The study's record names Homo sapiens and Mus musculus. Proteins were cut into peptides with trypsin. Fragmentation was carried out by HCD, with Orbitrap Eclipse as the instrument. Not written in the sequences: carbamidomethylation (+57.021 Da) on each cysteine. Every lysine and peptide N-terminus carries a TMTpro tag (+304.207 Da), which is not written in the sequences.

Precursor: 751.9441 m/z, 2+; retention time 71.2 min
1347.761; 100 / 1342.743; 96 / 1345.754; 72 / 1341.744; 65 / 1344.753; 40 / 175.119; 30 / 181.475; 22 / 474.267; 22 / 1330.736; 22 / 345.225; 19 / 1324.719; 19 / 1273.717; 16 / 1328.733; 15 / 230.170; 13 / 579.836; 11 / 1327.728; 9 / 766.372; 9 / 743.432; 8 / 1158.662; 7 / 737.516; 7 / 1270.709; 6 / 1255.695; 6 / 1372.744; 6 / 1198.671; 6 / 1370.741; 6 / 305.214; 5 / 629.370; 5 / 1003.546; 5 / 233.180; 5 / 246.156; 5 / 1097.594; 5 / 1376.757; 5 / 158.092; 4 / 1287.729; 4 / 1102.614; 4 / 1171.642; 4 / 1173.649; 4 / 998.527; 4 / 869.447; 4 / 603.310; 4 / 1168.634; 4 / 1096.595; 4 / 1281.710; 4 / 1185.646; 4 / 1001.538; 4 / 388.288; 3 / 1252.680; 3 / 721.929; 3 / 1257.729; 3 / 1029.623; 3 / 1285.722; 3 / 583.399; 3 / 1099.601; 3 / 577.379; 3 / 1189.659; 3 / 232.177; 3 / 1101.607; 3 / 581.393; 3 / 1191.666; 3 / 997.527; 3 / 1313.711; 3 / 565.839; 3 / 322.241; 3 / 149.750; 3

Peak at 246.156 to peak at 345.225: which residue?
It works out to 99.069, which fits valine (V) (residue mass 99.068).

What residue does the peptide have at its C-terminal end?
That is arginine (R).

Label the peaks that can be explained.
158.092 y1-NH3+
175.119 y1+
246.156 y2+
305.214 intact tag
345.225 y3+
474.267 y4+
579.836 b4++
603.310 y5+
629.370 b5++
737.516 b1+
743.432 parent-NH3++
766.372 y6+
1029.623 b3+
1158.662 b4+
1257.729 b5+

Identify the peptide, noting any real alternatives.
KYEEVAR
ID confidence: high, 99%

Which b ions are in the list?
b1, b3, b4 and b5.

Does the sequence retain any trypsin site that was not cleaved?
1; cleavage was missed after K1.

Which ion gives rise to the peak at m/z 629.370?
m/z 629.370 is b5++: the first 5 residues (KYEEV), charge 2+.

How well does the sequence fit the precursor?
Computed m/z 751.9448, giving -0.9 ppm error.